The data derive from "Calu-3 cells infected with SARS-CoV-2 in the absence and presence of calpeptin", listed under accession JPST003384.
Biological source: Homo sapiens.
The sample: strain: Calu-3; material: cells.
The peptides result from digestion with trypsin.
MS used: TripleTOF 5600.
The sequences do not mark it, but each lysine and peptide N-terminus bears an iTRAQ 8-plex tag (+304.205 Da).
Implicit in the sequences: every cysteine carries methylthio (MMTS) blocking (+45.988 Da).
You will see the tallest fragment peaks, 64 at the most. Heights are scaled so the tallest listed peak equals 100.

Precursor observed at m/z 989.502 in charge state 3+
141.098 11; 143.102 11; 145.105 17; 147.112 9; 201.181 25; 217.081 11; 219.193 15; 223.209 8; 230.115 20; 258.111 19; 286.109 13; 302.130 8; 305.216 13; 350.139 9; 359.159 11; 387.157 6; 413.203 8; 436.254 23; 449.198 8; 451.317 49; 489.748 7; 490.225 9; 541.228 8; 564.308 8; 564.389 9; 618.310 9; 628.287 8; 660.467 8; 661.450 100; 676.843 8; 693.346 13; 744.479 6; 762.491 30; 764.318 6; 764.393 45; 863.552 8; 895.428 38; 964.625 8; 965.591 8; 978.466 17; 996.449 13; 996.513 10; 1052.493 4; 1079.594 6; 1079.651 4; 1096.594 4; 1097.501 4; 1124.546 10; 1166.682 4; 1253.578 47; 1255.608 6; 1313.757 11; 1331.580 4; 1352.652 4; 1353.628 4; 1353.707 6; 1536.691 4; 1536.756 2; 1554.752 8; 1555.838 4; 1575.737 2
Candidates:
1. MQEAMTQEVSDVFSDTTTPIK (confident)
Modifications: only the fixed ones
Monoisotopic mass: 2965.4874 Da
Intensity explained: 54%
Bonds covered: 12 of 20
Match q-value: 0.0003
Protein: Vinculin (VCL, P18206)
Protein's organism: Homo sapiens
Measured neutral mass: 2965.484 Da
Explained peaks: [(217.081, "internal DT"), (230.115, "internal TQ"), (436.254, "b(1)"), (451.317, "y(1)"), (564.308, "b(2)"), (661.450, "y(3)"), (693.346, "b(3)"), (744.479, "y(4)-H2O"), (762.491, "y(4)"), (764.393, "b(4)"), (863.552, "y(5)"), (895.428, "b(5)"), (978.466, "b(6)-H2O"), (1124.546, "b(7)"), (1253.578, "b(8)"), (1352.652, "b(9)"), (1536.691, "b(11)-H2O")]